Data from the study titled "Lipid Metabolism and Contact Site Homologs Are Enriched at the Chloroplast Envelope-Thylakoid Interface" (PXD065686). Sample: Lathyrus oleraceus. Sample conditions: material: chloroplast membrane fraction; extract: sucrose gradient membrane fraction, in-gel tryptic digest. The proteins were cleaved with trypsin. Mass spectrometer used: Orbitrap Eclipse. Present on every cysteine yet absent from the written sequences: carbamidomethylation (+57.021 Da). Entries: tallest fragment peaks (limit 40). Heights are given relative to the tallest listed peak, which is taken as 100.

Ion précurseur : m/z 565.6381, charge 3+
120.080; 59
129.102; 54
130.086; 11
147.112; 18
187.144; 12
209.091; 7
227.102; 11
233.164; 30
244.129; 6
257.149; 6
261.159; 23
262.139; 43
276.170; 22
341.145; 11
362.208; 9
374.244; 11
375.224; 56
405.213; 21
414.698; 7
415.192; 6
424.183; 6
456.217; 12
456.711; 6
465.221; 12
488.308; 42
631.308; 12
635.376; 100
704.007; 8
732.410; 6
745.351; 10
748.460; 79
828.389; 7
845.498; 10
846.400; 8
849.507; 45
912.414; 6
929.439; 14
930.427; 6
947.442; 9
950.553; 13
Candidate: FKEPENTTLFILDK
Estimated probability: 0.99
Runners-up: -
PTMs: none
Formula: C79H123N17O24
Theoretical neutral mass: 1693.8927 Da
Share of listed intensity explained: 91%
Protein match: Rhodanese-like domain-containing protein 4 (KIW84_045442, A0A9D5ARR1)
Organism: Pisum sativum
Observed mass: 1693.892 Da
Order taken from the database: F1-K2, P4-E5
Explained peaks: 120.080 imm F | 129.102 y_1-H2O+ | 130.086 y_1-NH3+ | 147.112 y_1+ | 209.091 int. EP-H2O | 227.102 int. EP | 233.164 int. LF-CO | 244.129 y_2-H2O+ | 261.159 int. LF | 262.139 y_2+ | 276.170 b_2+ | 341.145 int. PEN | 362.208 int. TLF | 374.244 int. LFI | 375.224 y_3+ | 405.213 b_3+ | 414.698 b_7-H2O++ | 415.192 b_7-NH3++ | 465.221 b_8-H2O++ | 488.308 y_4+ | 631.308 b_5+ | 635.376 y_5+ | 745.351 b_6+ | 748.460 y_6+ | 828.389 b_7-H2O+ | 846.400 b_7+ | 849.507 y_7+ | 929.439 b_8-H2O+ | 930.427 b_8-NH3+ | 947.442 b_8+ | 950.553 y_8+